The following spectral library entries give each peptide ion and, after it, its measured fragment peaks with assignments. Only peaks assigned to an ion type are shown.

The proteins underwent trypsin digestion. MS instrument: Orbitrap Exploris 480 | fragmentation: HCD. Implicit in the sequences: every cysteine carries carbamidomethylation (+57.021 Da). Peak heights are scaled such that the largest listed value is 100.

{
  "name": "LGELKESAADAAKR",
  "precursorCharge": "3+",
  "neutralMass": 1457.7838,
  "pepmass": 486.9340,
  "peaks": [[102.055,100,"immonium E"],[143.118,10,"a2"],[171.113,15,"b2"],[175.119,33,"y1"],[223.148,10,"y4^2+"],[280.663,8,"y5^2+"],[300.153,11,"b3"],[316.179,9,"y6^2+"],[374.247,9,"y3"],[445.291,18,"y4"],[459.739,8,"y9^2+"],[480.931,16,"precursor-H2O^3+"],[481.257,23,"precursor-NH3^3+"],[523.784,17,"y10^2+"],[543.280,11,"b11^2+"],[560.319,28,"y5"],[580.329,14,"y11^2+"],[631.357,18,"y6"],[635.842,6,"y12-H2O^2+"],[644.848,9,"y12^2+"],[673.358,63,"y13^2+"],[789.417,11,"y8"],[828.445,11,"b8"],[918.463,14,"y9"]]
}
Assignment confidence: secure

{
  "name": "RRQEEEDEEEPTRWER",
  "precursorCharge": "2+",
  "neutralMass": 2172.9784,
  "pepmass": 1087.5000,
  "peaks": [[175.119,9,"y1"],[259.092,1,"EE internal"],[313.208,1,"b2"],[441.268,1,"b3"],[490.241,1,"y3"],[570.310,1,"b4"],[699.354,2,"b5"],[828.394,4,"b6"],[844.452,3,"y6"],[926.407,1,"b7-NH3"],[943.425,11,"b7"],[973.498,2,"y7"],[991.445,2,"b15-H2O^2+"],[991.929,3,"b15-NH3^2+"],[1000.441,16,"b15^2+"],[1009.450,14,"y15^2+"],[1072.467,1,"b8"],[1078.506,51,"precursor-H2O^2+"],[1078.992,100,"precursor-NH3^2+"],[1102.533,1,"y8"],[1201.501,3,"b9"],[1213.555,1,"y9-H2O"],[1214.561,2,"y9-NH3"],[1231.570,9,"y9"],[1330.567,3,"b10"],[1346.613,3,"y10"],[1715.685,1,"y13-H2O"],[1999.902,2,"b15"]]
}
Assignment confidence: secure